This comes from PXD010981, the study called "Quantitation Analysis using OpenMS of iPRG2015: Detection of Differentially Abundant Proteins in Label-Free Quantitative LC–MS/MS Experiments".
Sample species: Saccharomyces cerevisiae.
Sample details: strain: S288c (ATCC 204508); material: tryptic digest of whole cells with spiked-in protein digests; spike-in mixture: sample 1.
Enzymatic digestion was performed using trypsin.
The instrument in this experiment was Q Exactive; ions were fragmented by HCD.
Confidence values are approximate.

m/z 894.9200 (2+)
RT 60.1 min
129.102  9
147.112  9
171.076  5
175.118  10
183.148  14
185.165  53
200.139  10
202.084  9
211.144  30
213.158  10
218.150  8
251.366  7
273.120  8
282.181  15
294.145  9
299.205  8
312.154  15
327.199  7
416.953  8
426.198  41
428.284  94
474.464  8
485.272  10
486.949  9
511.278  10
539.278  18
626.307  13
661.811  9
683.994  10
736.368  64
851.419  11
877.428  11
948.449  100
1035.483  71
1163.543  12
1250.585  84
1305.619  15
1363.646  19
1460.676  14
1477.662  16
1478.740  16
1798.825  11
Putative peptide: DPVNLSQSPDGNGGLYR
Est. probability: 0.90
Mods: none; Calculated mass: 1787.8438 Da; Mass error: -10.3 ppm; Explained intensity: 52%; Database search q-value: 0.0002; Source protein: UDP-N-acetylglucosamine pyrophosphorylase (QRI1, P43123); Protein's organism: Saccharomyces cerevisiae; Observed mass: 1787.825 Da
Explained peaks: 175.118 y1; 294.145 b3-18; 312.154 b3; 327.199 internal VNL; 426.198 b4; 539.278 b5; 626.307 b6; 736.368 y7; 948.449 y9; 1035.483 y10; 1163.543 y11; 1250.585 y12; 1363.646 y13; 1460.676 y14-17